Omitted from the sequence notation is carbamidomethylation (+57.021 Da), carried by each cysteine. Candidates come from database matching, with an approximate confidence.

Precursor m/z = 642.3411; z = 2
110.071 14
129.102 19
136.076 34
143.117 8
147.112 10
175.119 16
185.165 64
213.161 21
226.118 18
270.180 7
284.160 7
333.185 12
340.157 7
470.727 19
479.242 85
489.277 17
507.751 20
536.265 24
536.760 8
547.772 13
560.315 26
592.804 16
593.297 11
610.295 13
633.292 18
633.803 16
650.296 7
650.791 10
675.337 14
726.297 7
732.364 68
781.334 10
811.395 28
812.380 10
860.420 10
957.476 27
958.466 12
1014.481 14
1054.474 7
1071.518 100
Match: VIGGPQGDAGVTGR
Assignment confidence: 0.99
Modifications: none; Calculated monoisotopic mass: 1282.6630 Da; Precursor error: +3.6 ppm; Intensity explained: 69%; Backbone bonds with an ion: 11 of 13; Specificity: one end was not made by the enzyme
Fragment matches: 175.119: y1 | 333.185: y3 | 489.277: y5 | 560.315: y6 | 675.337: y7 | 732.364: y8 | 860.420: y9 | 957.476: y10 | 479.242: y10++ | 1014.481: y11 | 507.751: y11++ | 1071.518: y12 | 536.265: y12++ | 592.804: y13++ | 213.161: b2 | 270.180: b3 | 470.727: y10-NH3++ | 1054.474: y12-NH3 | 185.165: a2 | 226.118: int PQ

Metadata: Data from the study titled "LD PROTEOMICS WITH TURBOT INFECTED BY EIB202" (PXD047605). The material is from Scophthalmus maximus. Recorded for this sample: material: liver lipid droplets; time: 48 hours post-injection; treatment: PBS injection (control). The peptides come from proteins digested with trypsin. MS/MS on Q Exactive HF, fragmentation by HCD.